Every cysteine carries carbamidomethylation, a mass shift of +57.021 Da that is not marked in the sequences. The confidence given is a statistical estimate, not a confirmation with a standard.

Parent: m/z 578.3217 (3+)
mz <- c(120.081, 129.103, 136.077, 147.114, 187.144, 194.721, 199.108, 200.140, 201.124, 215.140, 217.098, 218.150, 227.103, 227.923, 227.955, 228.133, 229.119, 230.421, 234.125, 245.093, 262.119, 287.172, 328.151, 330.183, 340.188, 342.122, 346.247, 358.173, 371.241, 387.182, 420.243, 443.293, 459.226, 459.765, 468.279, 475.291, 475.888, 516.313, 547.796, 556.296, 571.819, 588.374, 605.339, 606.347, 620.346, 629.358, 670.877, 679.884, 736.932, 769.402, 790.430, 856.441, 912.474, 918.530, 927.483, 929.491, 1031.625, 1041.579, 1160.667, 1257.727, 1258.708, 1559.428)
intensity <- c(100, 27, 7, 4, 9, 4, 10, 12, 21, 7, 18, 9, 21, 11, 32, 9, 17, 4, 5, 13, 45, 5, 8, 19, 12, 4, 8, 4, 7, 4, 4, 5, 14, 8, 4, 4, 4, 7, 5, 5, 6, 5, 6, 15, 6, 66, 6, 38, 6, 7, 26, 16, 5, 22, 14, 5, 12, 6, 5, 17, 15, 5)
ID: FNITPEIKSDIEKAK (firm)
Mods: none; Chemical formula: C78H129N19O25; Share of listed intensity explained: 71%; Backbone bonds with an ion: 12 of 14; Protein match: Carnitine O-acetyltransferase (Crat, A0AAX6PDB6); Protein positions: 439-453; Stretches of unproven order: F1-N2, S9-D10
Identified fragments: 147.114 y1 | 218.150 y2 | 346.247 y3 | 475.291 y4 | 588.374 y5 | 790.430 y7 | 918.530 y8 | 459.765 y8++ | 1031.625 y9 | 516.313 y9++ | 1160.667 y10 | 1257.727 y11 | 629.358 y11++ | 679.884 y12++ | 262.119 b2 | 129.103 y1-H2O | 200.140 y2-H2O | 201.124 y2-NH3 | 571.819 y10-H2O++ | 620.346 y11-H2O++ | 670.877 y12-H2O++ | 245.093 b2-NH3 | 358.173 b3-NH3 | 459.226 b4-NH3 | 234.125 a2 | 187.144 internal-IT-CO | 199.108 internal-TP | 215.140 internal-IT | 227.103 internal-PE | 228.133 internal-NI | 229.119 internal-DI | 328.151 internal-TPE | 340.188 internal-PEI | 120.081 immonium F

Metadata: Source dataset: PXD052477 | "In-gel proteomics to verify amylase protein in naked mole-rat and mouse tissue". Species in the dataset: Mus musculus and Heterocephalus glaber. The protease used was trypsin. Fragmentation: HCD; instrument: Orbitrap Exploris 480.